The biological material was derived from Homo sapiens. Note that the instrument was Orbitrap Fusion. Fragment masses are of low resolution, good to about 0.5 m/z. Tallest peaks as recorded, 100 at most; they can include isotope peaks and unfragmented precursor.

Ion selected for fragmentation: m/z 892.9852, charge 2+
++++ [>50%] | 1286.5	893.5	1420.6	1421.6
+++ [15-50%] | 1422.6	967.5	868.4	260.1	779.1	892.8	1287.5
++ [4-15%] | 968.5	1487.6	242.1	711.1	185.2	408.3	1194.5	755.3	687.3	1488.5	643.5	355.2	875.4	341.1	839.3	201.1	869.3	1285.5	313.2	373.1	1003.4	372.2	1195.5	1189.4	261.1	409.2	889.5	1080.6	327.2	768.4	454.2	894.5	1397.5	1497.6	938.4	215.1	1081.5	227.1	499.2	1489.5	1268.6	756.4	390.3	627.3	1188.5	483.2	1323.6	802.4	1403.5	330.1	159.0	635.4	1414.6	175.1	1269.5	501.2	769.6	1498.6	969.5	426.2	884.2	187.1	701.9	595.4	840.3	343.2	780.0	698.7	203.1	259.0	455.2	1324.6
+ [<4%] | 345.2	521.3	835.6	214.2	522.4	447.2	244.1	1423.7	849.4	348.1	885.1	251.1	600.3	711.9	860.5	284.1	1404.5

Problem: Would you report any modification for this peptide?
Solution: Yes. Modification(s): a heavy SILAC label on K3 and a heavy SILAC label on R15.

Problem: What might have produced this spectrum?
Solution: {"DLK[+8.0142]PENIVLQQGEQR[+10.0083]": "near certain"}

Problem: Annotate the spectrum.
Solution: 185.2: y1; 201.1: a2; 313.2: y2; 348.1: b3-NH3; 499.2: y4; 627.3: y5; 687.3: b6-H2O; 711.1: y12++; 755.3: y6; 756.4: y6 iso1; 779.1: y13++; 868.4: y7; 869.3: y7 iso1; 889.5: a8; 967.5: y8; 968.5: y8 iso1; 1080.6: y9; 1081.5: y9 iso1; 1194.5: y10; 1195.5: y10 iso1; 1268.6: b11-H2O; 1286.5: b11; 1287.5: b11 iso1; 1323.6: y11; 1324.6: y11 iso1; 1420.6: y12; 1421.6: y12 iso1